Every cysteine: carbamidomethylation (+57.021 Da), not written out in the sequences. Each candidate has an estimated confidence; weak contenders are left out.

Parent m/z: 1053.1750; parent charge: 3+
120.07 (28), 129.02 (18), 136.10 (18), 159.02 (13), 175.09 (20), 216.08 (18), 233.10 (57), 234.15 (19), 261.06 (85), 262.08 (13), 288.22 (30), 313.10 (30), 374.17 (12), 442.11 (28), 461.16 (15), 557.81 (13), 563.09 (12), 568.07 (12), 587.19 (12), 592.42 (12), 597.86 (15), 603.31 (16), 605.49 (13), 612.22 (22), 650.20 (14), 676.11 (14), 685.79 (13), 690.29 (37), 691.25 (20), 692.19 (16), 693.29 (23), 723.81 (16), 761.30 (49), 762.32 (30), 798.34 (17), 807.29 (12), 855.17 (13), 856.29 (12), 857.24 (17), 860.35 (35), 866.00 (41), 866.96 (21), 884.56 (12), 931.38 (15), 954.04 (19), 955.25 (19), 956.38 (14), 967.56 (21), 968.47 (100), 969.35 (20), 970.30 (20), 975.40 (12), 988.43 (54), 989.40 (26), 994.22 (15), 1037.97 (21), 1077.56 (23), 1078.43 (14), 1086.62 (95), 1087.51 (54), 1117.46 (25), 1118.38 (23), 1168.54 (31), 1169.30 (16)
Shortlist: {"IFISNTFYPSKEPTNDGEEGAVASWELR": "confident, 99%"}
Mods: none; Calculated monoisotopic mass: 3156.5040 Da; Precursor error: -0.3 ppm; Intensity explained: 55%; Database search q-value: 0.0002; Species: Drosophila melanogaster; Neutral mass: 3156.503 Da
Annotation:
  120.07 imm F
  136.10 imm Y
  159.02 imm W
  175.09 y1
  233.10 a2
  261.06 b2
  288.22 y2 or b5++
  374.17 b3
  461.16 b4
  603.31 y4
  690.29 y5
  691.25 y5 13C
  761.30 y6
  762.32 y6 13C
  860.35 y7
  866.00 y16++
  931.38 y8
  968.47 b8-H2O
  988.43 y9
  989.40 y9 13C
  1037.97 y19++
  1086.62 y20++
  1117.46 y10
  1168.54 y21++

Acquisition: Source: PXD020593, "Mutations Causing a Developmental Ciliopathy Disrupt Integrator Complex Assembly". Species in the dataset: Drosophila melanogaster and Homo sapiens. The digest was prepared with trypsin. Instrument of acquisition: Orbitrap Fusion. Fragment m/z values are accurate only to about 0.5.